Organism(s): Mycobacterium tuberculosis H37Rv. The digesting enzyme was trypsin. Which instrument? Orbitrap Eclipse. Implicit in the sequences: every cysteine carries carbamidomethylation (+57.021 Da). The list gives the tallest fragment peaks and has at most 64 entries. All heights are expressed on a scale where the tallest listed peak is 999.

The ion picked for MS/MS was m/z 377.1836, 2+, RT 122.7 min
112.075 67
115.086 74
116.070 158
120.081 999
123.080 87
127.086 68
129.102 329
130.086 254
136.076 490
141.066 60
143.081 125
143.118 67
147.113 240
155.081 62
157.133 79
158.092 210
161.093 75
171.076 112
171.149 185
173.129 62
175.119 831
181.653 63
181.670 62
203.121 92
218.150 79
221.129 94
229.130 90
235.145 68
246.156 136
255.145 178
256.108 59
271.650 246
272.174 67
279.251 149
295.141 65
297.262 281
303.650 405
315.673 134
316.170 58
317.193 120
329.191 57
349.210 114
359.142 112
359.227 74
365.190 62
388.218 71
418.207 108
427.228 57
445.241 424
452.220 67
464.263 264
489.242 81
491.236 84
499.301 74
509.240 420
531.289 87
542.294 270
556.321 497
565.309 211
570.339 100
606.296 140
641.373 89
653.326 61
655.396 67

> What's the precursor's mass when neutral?
752.353 Da, calculated as (m/z − 1.00728) × 2.

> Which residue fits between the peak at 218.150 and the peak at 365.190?
The distance between the peaks is 147.040, which fits the residue mass of methionine (M) with oxidation, 147.035.

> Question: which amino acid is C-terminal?
It is lysine (K).

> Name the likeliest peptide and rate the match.
FPGSM(+15.99)AK (0.99)

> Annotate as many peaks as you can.
* 120.081 = immonium F
* 129.102 = y1-H2O+
* 130.086 = y1-NH3+
* 147.113 = y1+
* 218.150 = y2+
* 271.650 = y6-CH4SO++
* 295.141 = y6-NH3++
* 303.650 = y6++
* 365.190 = y3+
* 388.218 = y4-CH4SO+
* 445.241 = y5-CH4SO+
* 452.220 = y4+
* 491.236 = y5-H2O+
* 509.240 = y5+
* 542.294 = y6-CH4SO+
* 606.296 = y6+
Probably mixed in: LAAAVPGR, charge 2, m/z 377.73; its peaks: y1+ 175.119, y3+ 329.191, y5+ 499.301, y6+ 570.339, y7+ 641.373